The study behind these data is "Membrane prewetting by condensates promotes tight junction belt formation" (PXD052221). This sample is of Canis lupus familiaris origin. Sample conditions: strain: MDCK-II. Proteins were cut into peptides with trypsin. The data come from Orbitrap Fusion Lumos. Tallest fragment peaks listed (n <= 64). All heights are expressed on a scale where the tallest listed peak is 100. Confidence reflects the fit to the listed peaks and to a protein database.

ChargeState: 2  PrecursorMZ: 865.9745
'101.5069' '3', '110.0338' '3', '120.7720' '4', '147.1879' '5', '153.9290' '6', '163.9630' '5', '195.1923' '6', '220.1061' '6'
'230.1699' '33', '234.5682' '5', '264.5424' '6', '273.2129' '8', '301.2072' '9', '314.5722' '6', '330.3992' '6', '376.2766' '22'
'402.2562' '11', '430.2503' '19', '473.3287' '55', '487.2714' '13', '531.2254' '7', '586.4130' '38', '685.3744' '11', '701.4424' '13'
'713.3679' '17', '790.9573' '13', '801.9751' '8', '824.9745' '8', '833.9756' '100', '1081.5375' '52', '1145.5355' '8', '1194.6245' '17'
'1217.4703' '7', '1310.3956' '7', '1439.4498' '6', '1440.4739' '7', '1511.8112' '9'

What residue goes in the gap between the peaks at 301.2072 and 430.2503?
The spacing of 129.0431 matches glutamate (E), whose residue mass is 129.0426.

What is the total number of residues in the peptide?
Residue count: 12.

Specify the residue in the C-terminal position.
Lysine [K].

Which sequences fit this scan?
[+229.1629]-AEGPEM[+15.9949]AVDLPK[+229.1629]
P(correct): 0.99

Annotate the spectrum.
230.1699 (whole tag), 273.2129 (a1), 301.2072 (b1), 376.2766 (y1), 402.2562 (a2), 430.2503 (b2), 473.3287 (y2), 487.2714 (b3), 586.4130 (y3), 685.3744 (a5), 701.4424 (y4), 713.3679 (b5), 833.9756 (parent-64^2), 1081.5375 (b9-64), 1145.5355 (b9), 1194.6245 (b10-64)